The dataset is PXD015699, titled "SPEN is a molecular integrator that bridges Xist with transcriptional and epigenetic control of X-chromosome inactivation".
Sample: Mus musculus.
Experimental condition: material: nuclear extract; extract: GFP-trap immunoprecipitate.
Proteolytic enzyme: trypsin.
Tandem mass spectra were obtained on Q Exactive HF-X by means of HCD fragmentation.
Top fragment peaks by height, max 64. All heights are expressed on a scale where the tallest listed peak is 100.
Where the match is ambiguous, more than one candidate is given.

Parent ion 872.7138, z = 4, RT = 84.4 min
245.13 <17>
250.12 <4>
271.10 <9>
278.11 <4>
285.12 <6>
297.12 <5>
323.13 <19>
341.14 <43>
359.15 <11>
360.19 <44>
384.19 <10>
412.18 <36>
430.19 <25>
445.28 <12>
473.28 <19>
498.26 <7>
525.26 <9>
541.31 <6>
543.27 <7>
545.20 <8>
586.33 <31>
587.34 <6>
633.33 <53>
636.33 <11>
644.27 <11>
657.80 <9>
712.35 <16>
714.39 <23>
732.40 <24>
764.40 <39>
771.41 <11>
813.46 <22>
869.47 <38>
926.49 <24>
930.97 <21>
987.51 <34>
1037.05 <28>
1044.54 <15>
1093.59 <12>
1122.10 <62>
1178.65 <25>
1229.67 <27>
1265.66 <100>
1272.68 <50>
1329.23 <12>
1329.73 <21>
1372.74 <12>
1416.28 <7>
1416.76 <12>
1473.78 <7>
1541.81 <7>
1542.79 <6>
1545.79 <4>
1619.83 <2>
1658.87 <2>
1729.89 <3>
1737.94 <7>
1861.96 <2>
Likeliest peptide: ETQAINSSLSTLGLVIMALSNKESHVPYRNSK
Estimated confidence: 99%
PTMs: none | Molecular formula: C150H251N43O50S | Mass error: +3.4 ppm | Bond coverage: 16 of 31 | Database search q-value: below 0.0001 | Precursor neutral mass: 3486.826 Da | Order taken from the database: E1-Q3, N6-S7, S10-T11, S20-V26, P27-K32
Assigned peaks: 764.40 y6, 1545.79 y13, 1658.87 y14, 1729.89 y15, 930.97 y16^2, 987.51 y17^2, 1037.05 y18^2, 1093.59 y19^2, 1122.10 y20^2, 1178.65 y21^2, 1272.68 y23^2, 1329.23 y24^2, 1372.74 y25^2, 359.15 b3, 430.19 b4, 543.27 b5, 341.14 b3-H2O, 412.18 b4-H2O, 525.26 b5-H2O, 360.19 VPY internal, 1329.73 y24^2 M+1
Likely co-fragmented peptide: MLVQDKTEVLNYTTIPVYLPEITIGAHQGSR, charge 4, m/z 872.46; its peaks: 245.13 b2, 712.35 y7, 1044.54 b9, 1265.66 y12, 1541.81 y14